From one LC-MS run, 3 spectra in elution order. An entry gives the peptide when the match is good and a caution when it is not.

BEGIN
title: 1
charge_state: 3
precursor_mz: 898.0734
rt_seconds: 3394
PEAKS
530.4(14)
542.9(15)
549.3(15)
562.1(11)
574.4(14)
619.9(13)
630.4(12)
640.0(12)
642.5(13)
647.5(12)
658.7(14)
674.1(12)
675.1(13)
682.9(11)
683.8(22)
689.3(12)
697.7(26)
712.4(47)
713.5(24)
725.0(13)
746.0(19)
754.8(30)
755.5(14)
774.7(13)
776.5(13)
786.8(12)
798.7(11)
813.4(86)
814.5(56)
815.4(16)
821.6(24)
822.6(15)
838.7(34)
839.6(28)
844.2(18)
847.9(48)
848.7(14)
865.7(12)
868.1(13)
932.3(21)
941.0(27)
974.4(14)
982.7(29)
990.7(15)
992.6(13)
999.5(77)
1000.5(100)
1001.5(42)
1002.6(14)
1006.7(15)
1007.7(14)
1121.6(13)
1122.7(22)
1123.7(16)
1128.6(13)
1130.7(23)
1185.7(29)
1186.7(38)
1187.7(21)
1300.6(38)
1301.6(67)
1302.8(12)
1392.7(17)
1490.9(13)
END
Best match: none found

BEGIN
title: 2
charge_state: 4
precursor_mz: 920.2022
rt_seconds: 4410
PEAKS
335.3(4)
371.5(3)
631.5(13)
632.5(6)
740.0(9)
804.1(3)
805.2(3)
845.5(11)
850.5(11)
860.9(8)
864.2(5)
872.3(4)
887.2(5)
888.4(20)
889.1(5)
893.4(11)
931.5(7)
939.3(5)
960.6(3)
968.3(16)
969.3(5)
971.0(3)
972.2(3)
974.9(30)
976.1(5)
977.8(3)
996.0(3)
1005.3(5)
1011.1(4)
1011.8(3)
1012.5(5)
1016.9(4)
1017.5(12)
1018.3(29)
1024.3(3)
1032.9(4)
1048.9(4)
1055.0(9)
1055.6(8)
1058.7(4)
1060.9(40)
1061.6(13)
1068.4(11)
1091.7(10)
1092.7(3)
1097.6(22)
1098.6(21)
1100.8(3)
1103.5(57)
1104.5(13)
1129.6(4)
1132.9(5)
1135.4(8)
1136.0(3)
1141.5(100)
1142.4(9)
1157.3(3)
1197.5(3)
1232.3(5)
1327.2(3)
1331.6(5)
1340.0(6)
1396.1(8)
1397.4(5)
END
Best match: unidentified

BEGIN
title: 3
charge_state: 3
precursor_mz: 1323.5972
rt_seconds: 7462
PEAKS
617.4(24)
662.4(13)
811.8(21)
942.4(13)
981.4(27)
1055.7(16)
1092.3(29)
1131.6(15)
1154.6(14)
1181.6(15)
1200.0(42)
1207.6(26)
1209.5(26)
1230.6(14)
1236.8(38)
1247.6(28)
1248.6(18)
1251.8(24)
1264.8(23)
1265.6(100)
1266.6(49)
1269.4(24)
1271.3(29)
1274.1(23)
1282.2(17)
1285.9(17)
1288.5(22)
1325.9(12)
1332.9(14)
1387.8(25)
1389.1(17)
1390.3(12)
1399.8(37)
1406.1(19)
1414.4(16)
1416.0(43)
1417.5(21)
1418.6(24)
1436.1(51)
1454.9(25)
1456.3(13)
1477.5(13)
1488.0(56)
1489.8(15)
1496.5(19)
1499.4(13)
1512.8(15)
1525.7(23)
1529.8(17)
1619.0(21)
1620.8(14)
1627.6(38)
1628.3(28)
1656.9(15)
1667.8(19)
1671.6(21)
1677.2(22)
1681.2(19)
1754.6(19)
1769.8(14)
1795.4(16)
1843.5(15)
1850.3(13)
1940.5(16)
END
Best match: none found

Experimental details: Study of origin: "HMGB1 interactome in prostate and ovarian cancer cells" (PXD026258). The material is from Homo sapiens. The sample: material: cancer cells. Enzyme: trypsin. Recorded with CID fragmentation (instrument: LTQ Orbitrap Velos). Fragment tolerance: 0.5 m/z.